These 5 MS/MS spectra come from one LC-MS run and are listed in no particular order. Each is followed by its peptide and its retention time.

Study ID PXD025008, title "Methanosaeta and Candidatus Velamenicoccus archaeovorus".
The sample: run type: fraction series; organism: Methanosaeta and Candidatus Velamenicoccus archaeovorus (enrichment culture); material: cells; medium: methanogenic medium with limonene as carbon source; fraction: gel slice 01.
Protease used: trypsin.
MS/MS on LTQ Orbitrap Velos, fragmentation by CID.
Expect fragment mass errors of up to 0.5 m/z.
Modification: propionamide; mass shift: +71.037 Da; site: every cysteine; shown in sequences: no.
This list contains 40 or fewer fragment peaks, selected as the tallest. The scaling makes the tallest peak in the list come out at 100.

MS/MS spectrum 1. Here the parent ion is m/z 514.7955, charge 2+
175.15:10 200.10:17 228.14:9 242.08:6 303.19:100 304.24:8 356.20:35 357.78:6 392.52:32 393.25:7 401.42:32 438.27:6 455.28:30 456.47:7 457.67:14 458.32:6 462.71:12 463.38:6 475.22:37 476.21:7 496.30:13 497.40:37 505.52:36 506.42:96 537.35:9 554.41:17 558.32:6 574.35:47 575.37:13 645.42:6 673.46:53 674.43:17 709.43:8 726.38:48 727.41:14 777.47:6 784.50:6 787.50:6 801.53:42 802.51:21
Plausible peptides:
1) NLQVVGDKR 99%
Fragment annotation: 175.15 = y1, 303.19 = y2, 475.22 = y4, 574.35 = y5, 673.46 = y6, 801.53 = y7, 401.42 = y7^2+, 457.67 = y8^2+, 228.14 = b2, 356.20 = b3, 455.28 = b4, 554.41 = b5, 726.38 = b7, 784.50 = y7-NH3, 438.27 = b4-NH3, 537.35 = b5-NH3, 709.43 = b7-NH3, 200.10 = a2, 505.52 = precursor-H2O^2+, 456.47 = b4 isotope, 476.21 = y4 isotope, 575.37 = y5 isotope, 674.43 = y6 isotope, 727.41 = b7 isotope, 802.51 = y7 isotope
RT: 15.3 min

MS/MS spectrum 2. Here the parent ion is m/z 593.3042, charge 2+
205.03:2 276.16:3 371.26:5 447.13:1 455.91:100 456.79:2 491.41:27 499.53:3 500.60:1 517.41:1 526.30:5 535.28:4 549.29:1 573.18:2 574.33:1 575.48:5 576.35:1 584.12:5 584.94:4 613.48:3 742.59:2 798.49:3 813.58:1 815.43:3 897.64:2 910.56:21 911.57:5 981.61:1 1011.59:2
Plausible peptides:
1) GFAPAENQPVR 99%
Fragment annotation: 371.26 = y3, 499.53 = y4, 613.48 = y5, 742.59 = y6, 910.56 = y8, 455.91 = y8^2+, 491.41 = y9^2+, 276.16 = b3, 573.18 = b6, 815.43 = b8, 1011.59 = b10, 798.49 = b8-NH3, 500.60 = y4 isotope, 574.33 = b6 isotope, 911.57 = y8 isotope
RT: 25.0 min

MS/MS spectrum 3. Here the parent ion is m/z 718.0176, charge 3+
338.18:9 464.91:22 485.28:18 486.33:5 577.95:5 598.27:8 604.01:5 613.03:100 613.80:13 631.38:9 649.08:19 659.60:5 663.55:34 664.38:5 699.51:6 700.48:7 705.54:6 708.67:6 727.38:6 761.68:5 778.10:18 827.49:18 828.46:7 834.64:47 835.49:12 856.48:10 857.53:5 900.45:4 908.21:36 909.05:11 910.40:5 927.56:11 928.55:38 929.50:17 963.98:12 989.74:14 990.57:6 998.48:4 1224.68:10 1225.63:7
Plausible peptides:
1) M[Oxidation]RPTEPVTPEAAEELFYR 99%
Fragment annotation: 338.18 = y2, 485.28 = y3, 598.27 = y4, 727.38 = y5, 856.48 = y6, 927.56 = y7, 998.48 = y8, 1224.68 = y10, 613.03 = y10^2+, 663.55 = y11^2+, 761.68 = y13^2+, 631.38 = b5, 827.49 = b7, 928.55 = b8, 464.91 = b8^2+, 577.95 = b10^2+, 649.08 = b12^2+, 778.10 = b14^2+, 834.64 = b15^2+, 908.21 = b16^2+, 989.74 = b17^2+, 604.01 = y10-H2O^2+, 700.48 = a6, 900.45 = a8, 486.33 = y3 isotope, 828.46 = b7 isotope, 857.53 = y6 isotope, 929.50 = b8 isotope
RT: 55.4 min

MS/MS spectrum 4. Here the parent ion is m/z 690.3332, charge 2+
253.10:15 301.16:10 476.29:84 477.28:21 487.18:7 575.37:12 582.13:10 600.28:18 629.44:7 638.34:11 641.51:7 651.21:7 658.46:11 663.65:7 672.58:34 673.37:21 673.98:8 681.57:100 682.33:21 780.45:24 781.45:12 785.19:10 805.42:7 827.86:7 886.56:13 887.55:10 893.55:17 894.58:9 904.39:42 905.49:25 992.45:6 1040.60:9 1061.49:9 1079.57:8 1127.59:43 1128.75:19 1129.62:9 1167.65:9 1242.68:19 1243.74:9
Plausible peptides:
1) HDSFISFASSPGK 99%
Fragment annotation: 301.16 = y3, 780.45 = y8, 893.55 = y9, 1040.60 = y10, 1127.59 = y11, 1242.68 = y12, 253.10 = b2, 487.18 = b4, 600.28 = b5, 905.49 = b8, 992.45 = b9, 1079.57 = b10, 1061.49 = b10-H2O, 681.57 = precursor-H2O^2+, 781.45 = y8 isotope, 894.58 = y9 isotope, 1128.75 = y11 isotope, 1243.74 = y12 isotope
RT: 40.9 min

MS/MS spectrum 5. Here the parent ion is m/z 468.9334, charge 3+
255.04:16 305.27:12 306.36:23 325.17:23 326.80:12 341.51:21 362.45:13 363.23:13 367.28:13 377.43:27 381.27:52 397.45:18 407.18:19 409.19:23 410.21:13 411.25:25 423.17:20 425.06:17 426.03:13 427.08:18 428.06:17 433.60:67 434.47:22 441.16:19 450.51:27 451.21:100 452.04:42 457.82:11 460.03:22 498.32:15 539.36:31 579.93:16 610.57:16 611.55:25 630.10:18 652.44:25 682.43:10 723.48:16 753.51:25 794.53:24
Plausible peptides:
1) IGGAQAIAALAYGTK 99%
Fragment annotation: 305.27 = y3, 539.36 = y5, 652.44 = y6, 326.80 = y6^2+, 723.48 = y7, 362.45 = y7^2+, 794.53 = y8, 498.32 = b6, 306.36 = b7^2+, 682.43 = b8, 753.51 = b9, 377.43 = b9^2+, 433.60 = b10^2+, 630.10 = b14^2+
RT: 52.5 min